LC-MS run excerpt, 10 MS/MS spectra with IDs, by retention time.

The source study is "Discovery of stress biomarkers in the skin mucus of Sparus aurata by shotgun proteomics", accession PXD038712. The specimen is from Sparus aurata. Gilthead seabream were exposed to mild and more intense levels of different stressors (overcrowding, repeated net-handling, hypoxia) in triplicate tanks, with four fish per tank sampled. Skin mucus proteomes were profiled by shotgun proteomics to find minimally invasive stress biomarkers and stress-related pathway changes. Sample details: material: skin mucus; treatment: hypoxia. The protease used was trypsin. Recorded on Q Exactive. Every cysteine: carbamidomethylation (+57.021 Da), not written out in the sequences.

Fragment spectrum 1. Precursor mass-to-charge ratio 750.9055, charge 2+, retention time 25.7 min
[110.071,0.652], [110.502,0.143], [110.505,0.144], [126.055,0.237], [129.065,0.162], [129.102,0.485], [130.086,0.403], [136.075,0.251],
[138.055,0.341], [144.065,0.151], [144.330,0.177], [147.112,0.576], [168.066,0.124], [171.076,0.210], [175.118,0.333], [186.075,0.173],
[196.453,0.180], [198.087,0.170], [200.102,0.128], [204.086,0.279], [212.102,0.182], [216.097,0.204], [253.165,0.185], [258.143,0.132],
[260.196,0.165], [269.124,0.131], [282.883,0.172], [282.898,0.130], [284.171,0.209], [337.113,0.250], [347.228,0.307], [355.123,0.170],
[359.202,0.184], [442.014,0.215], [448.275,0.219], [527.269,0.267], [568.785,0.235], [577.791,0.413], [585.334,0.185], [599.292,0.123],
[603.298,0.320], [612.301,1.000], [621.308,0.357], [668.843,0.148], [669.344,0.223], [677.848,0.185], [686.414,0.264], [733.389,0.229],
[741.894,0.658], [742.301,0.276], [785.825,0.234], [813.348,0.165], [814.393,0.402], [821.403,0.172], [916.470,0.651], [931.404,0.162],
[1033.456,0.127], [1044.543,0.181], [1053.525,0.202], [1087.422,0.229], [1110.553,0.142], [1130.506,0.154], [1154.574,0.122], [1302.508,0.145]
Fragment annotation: 147.112 y1 +K, 260.196 y2 +L, 347.228 y3 +S, 448.275 y4 +T, 585.334 y5 +H, 916.470 b8, 1053.525 b9 +H, 527.269 b9 2+, 1154.574 b10 +T, 577.791 b10 2+, 621.308 b11 2+ +S, 677.848 b12 2+ +L, 129.102 y1-H2O, 130.086 y1-NH3, 253.165 b2-NH3, 568.785 b10-H2O 2+, 612.301 b11-H2O 2+, 668.843 b12-H2O 2+, 741.894 p-H2O 2+, 110.071 Imm-H, 669.344 b12-H2O 2+ isotope
Putative peptide: LRETVSTEHTSLK (confidence 90%)
Theoretical neutral mass: 1499.7944 Da | Measured neutral mass: 1499.796 Da

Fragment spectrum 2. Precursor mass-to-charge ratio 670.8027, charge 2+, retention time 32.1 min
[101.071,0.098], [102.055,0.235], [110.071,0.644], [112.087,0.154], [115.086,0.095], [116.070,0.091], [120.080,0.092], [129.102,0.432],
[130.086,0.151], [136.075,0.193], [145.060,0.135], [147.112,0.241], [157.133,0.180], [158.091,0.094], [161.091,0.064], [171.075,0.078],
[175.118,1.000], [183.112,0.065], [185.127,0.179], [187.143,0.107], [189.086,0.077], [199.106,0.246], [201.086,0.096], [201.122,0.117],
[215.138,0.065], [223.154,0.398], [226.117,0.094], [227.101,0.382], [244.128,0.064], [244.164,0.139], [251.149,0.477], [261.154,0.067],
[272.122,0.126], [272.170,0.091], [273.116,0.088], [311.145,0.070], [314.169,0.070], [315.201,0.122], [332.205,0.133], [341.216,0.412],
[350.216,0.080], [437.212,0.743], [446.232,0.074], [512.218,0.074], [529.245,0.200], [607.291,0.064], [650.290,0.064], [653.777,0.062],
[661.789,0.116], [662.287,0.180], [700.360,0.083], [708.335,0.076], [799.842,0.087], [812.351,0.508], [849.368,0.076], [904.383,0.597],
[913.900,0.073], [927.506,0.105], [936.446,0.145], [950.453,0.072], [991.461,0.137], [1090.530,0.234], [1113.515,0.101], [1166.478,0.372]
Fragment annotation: 175.118 y1 +R, 437.212 y3 +FD, 812.351 y6 +PYD, 145.060 b2 +SG, 529.245 b7, 904.383 b10 +PYD, 1166.478 b12 +FD, 158.091 y1-NH3, 273.116 y2-NH3, 512.218 b7-NH3, 661.789 p-H2O 2+, 662.287 p-NH3 2+, 112.087 Imm-R-NH3, 120.080 Imm-F, 136.075 Imm-Y
Putative peptide: SGGGGGRPYDFDR (confidence 90%)
Theoretical neutral mass: 1339.5905 Da | Measured neutral mass: 1339.591 Da

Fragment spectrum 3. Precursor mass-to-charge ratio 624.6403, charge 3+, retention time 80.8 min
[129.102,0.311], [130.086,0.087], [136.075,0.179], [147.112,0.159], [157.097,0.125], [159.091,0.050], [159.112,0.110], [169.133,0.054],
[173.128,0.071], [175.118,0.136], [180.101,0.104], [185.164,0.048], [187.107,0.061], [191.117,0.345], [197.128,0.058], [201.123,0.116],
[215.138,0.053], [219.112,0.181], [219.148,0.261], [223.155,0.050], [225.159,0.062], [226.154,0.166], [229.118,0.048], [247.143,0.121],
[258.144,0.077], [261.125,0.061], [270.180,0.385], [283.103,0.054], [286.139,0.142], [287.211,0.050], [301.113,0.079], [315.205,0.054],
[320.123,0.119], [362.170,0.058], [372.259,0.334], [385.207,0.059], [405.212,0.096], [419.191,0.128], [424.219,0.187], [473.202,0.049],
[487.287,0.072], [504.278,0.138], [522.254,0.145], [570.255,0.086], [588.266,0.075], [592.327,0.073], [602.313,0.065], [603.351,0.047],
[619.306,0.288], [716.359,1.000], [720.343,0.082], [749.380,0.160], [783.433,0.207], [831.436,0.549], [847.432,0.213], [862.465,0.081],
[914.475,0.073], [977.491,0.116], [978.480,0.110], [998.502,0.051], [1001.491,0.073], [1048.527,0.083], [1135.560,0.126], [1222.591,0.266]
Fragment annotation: 147.112 y1 +K, 372.259 y3 +PK, 487.287 y4 +D, 602.313 y5 +D, 749.380 y6 +F, 862.465 y7 +L, 977.491 y8 +D, 1048.527 y9 +A, 1135.560 y10 +S, 1222.591 y11 +S, 219.112 b2 +FA, 129.102 y1-H2O, 130.086 y1-NH3, 191.117 a2
Putative peptide: FAGSSSISSADLFDDPKK (confidence 99%)
Theoretical neutral mass: 1870.8949 Da | Measured neutral mass: 1870.899 Da

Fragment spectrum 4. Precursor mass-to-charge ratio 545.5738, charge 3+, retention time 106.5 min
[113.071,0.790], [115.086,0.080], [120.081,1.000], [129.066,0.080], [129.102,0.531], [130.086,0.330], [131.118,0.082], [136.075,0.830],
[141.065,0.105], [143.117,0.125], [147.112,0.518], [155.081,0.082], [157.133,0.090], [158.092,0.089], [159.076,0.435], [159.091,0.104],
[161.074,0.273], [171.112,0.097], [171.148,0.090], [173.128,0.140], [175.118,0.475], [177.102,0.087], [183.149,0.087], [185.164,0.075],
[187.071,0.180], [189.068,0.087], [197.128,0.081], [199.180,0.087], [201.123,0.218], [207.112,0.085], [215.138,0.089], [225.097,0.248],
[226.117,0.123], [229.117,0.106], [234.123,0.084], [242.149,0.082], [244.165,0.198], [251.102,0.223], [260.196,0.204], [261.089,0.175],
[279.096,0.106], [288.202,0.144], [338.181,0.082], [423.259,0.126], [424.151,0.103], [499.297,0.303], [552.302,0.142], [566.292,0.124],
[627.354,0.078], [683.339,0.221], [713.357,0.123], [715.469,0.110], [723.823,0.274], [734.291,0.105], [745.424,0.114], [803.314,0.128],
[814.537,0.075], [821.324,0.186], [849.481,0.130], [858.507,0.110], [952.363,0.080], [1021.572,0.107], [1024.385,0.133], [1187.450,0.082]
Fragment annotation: 147.112 y1 +K, 260.196 y2 +L, 423.259 y3 +Y, 552.302 y4 +E, 683.339 y5 +M, 723.823 y11 2+, 189.068 b2 +GM, 734.291 b6, 821.324 b7 +S, 952.363 b8 +M, 129.102 y1-H2O, 130.086 y1-NH3, 803.314 b7-H2O, 161.074 a2, 424.151 int MEY, 136.075 Imm-Y
Putative peptide: GMMREESMMEYLK (confidence 99%)
Theoretical neutral mass: 1633.6972 Da | Measured neutral mass: 1633.700 Da

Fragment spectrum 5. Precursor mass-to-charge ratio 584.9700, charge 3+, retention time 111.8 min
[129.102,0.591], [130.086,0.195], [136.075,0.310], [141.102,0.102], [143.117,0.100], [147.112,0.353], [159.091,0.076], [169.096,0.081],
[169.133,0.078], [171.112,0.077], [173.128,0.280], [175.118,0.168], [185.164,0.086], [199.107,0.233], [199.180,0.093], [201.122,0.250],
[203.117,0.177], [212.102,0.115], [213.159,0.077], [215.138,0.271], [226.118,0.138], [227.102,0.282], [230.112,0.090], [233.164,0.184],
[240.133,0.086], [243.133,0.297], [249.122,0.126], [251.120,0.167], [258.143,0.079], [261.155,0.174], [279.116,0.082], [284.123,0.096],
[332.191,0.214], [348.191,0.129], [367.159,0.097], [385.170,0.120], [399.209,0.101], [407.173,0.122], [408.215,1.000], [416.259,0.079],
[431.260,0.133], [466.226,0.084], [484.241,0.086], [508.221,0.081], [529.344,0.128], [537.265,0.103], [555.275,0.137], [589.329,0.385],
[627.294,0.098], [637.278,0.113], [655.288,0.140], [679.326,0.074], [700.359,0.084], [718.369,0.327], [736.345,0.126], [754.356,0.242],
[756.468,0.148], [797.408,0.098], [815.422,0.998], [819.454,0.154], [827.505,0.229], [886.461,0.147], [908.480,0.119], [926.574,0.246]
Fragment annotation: 147.112 y1 +K, 261.155 y2 +N, 332.191 y3 +A, 431.260 y4 +V, 589.329 y6 +GT, 718.369 y7 +E, 815.422 y8 +P, 408.215 y8 2+, 886.461 y9 +A, 279.116 b2 +FM, 407.173 b3 +Q, 508.221 b4 +T, 655.288 b5 +F, 754.356 b6 +V, 129.102 y1-H2O, 130.086 y1-NH3, 258.143 y5-NH3 2+, 700.359 y7-H2O, 797.408 y8-H2O, 399.209 y8-H2O 2+, 637.278 b5-H2O, 736.345 b6-H2O, 251.120 a2, 627.294 a5, 141.102 int AP-CO, 143.117 int VA-CO, 169.096 int AP, 171.112 int VA, 173.128 int TV-CO, 185.164 int VL-CO, 199.107 int PE-CO, 201.122 int TV, 212.102 int QT-H2O, 213.159 int VL, 227.102 int PE, 230.112 int QT, 249.122 int TF, 284.123 int PEG, 348.191 int TFV, 385.170 int PEGT, 484.241 int PEGTV, 555.275 int PEGTVA
Putative peptide: FMQTFVLAPEGTVANK (confidence 99%)
Theoretical neutral mass: 1751.8916 Da | Measured neutral mass: 1751.888 Da
Looks chimeric with: IEVANLLLQR/2 at m/z 584.86, with 175.118 y1, 243.133 b2, 416.259 y3, 529.344 y4, 756.468 y6, 827.505 y7, 926.574 y8

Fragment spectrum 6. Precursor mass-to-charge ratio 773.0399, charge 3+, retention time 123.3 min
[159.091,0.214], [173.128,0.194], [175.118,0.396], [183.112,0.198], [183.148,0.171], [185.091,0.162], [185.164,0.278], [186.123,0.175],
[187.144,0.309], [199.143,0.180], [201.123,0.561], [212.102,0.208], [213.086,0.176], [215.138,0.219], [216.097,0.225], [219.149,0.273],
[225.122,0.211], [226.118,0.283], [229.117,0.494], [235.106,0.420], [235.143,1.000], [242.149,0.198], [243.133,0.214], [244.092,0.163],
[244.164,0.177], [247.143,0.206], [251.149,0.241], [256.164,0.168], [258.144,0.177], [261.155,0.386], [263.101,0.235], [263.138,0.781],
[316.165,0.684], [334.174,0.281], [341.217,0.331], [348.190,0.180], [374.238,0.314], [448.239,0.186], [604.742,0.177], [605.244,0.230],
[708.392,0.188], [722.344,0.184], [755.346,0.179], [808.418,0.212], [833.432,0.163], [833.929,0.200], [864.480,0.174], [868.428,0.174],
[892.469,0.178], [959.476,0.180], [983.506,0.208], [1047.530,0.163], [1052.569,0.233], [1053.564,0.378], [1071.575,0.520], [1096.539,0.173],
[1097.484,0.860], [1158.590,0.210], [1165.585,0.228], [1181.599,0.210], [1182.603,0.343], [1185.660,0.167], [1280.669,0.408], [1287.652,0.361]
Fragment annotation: 261.155 y2 +NK, 374.238 y3 +I, 244.164 y4 2+ +I, 959.476 y8, 263.101 b2 +FD, 755.346 b6, 868.428 b7 +I, 1096.539 b9 +ID, 235.106 a2
Putative peptide: FDNQIHIIDFDDENNIINK (confidence 90%)
Theoretical neutral mass: 2316.1022 Da | Measured neutral mass: 2316.098 Da

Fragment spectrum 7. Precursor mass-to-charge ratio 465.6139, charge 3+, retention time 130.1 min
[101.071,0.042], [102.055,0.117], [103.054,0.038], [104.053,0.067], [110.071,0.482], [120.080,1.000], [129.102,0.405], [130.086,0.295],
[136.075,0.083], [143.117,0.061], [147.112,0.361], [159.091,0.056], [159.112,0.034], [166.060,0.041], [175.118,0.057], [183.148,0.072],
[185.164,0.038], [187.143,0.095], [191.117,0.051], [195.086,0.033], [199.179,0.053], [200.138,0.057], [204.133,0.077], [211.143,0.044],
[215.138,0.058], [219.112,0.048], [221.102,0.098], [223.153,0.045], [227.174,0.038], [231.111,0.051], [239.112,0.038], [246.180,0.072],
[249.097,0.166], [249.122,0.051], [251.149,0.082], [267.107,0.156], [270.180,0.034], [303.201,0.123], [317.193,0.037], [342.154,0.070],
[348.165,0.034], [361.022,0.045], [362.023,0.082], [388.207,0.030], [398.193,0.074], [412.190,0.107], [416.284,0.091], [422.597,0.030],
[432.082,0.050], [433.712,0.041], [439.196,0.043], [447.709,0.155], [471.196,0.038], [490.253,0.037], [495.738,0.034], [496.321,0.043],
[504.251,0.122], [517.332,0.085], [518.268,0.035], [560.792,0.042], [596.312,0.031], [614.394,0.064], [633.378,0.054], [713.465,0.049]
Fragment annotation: 147.112 y1 +K, 246.180 y2 +V, 496.321 y4 +HL, 633.378 y5 +H, 317.193 y5 2+, 422.597 y11 3+, 267.107 b2 +EH, 129.102 y1-H2O, 130.086 y1-NH3, 249.097 b2-H2O, 348.165 b3-H2O, 518.268 b5-H2O, 102.055 a1, 239.112 a2, 270.180 int VGL, 388.207 int LHH, 110.071 Imm-H
Putative peptide: EHVGLLLHHLVK (confidence 90%)
Theoretical neutral mass: 1393.8194 Da | Measured neutral mass: 1393.820 Da

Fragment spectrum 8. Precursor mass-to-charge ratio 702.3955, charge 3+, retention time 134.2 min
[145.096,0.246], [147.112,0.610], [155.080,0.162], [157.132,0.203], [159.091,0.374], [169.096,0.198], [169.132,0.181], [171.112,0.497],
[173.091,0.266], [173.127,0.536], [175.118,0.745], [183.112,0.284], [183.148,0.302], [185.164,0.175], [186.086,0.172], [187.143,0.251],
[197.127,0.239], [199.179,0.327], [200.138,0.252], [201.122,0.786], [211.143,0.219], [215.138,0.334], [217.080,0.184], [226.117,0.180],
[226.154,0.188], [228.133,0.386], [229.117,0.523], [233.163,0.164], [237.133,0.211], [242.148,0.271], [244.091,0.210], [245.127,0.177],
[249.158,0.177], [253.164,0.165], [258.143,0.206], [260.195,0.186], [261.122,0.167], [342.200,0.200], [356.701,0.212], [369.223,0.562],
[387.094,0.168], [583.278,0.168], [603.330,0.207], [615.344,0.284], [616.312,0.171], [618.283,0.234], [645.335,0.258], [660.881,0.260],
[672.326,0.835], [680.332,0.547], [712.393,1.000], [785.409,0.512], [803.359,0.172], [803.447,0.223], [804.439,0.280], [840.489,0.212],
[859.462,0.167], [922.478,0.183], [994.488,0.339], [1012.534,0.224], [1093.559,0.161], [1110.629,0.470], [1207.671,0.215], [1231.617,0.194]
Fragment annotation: 175.118 y1 +R, 615.344 y5, 712.393 y6 +P, 356.701 y6 2+, 840.489 y7 +K, 173.091 b2 +TA, 155.080 b2-H2O, 145.096 a2
Putative peptide: TAEFKPFVVFVKPPTIER (confidence 90%)
Theoretical neutral mass: 2104.1721 Da | Measured neutral mass: 2104.165 Da

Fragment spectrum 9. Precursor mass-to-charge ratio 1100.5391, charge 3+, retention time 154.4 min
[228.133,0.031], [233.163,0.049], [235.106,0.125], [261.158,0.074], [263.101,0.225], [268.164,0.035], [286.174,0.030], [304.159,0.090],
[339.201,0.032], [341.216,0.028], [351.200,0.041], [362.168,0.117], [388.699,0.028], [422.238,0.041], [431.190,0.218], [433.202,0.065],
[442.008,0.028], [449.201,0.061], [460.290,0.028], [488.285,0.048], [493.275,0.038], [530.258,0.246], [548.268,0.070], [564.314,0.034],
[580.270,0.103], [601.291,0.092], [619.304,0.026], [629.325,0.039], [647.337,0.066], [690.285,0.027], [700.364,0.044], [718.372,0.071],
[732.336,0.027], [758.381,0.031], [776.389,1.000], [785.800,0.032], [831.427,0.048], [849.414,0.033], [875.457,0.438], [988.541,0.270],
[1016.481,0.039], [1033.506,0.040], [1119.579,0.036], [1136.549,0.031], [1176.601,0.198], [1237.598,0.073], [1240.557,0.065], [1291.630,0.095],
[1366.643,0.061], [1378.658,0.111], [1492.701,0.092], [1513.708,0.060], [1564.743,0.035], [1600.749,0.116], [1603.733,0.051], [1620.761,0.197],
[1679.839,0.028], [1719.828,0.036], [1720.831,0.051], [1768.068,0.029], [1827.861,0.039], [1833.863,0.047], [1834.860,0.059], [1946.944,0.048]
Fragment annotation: 304.159 y2 +ER, 433.202 y3 +E, 580.270 y4 +F, 776.389 y6 +PV, 388.699 y6 2+, 875.457 y7 +V, 988.541 y8 +I, 1119.579 y9 +M, 1176.601 y10 +G, 1291.630 y11 +D, 1378.658 y12 +S, 1492.701 y13 +N, 1620.761 y15 +GA, 1719.828 y16 +V, 1833.863 y17 +N, 1946.944 y18 +L, 263.101 b2 +DF, 362.168 b3 +V, 449.201 b4 +S, 548.268 b5 +V, 647.337 b6 +V, 718.372 b7 +A, 849.414 b8 +M, 1240.557 b12, 1679.839 b16, 758.381 y6-H2O, 1603.733 y15-NH3, 431.190 b4-H2O, 530.258 b5-H2O, 629.325 b6-H2O, 700.364 b7-H2O, 235.106 a2, 228.133 int LN, 268.164 int VSV-H2O, 286.174 int VSV, 341.216 int LLN, 1720.831 y16 isotope, 1834.860 y17 isotope
Putative peptide: DFVSVVAMGGNYLLNVGANSDGMIVPVFEER (confidence 99%)
Theoretical neutral mass: 3298.6002 Da | Measured neutral mass: 3298.595 Da
Looks chimeric with: LFIGGLSFETNEESLAAAFGK/2 at m/z 1101.07, with 261.158 b2, 351.200 y3, 422.238 y4, 488.285 b5, 493.275 y5, 564.314 y6, 1136.549 y11, 1237.598 y12, 1366.643 y13, 1513.708 y14, 1600.749 y15, 1827.861 y18

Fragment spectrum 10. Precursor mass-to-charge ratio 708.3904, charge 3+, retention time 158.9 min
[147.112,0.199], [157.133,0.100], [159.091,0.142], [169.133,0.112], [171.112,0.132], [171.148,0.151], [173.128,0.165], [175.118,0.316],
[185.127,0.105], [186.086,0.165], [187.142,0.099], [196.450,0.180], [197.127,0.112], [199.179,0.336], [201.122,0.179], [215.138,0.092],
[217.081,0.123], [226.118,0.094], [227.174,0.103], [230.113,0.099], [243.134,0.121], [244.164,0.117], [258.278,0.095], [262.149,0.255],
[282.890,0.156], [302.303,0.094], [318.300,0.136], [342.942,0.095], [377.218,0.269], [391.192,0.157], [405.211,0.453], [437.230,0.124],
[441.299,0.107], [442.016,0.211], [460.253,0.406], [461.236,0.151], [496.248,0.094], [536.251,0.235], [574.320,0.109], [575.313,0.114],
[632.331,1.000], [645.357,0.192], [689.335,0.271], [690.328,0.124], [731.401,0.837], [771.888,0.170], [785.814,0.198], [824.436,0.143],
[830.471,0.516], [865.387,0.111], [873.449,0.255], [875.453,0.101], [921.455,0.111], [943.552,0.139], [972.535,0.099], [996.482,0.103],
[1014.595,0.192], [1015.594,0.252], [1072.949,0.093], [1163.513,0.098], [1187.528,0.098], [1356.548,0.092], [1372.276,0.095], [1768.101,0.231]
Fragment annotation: 175.118 y1 +R, 262.149 y2 +S, 391.192 y3 +E, 575.313 y5 +AL, 632.331 y6 +G, 731.401 y7 +V, 830.471 y8 +V, 943.552 y9 +I, 1014.595 y10 +A, 405.211 b4, 536.251 b5 +M, 996.482 b9, 865.387 b8-H2O, 377.218 a4, 461.236 int PSYL, 574.320 int PSYLI, 645.357 int PSYLIA
Putative peptide: (pyro)-QPVPMPSYLIAIVVGALESR (confidence 99%)
Theoretical neutral mass: 2122.1496 Da | Measured neutral mass: 2122.149 Da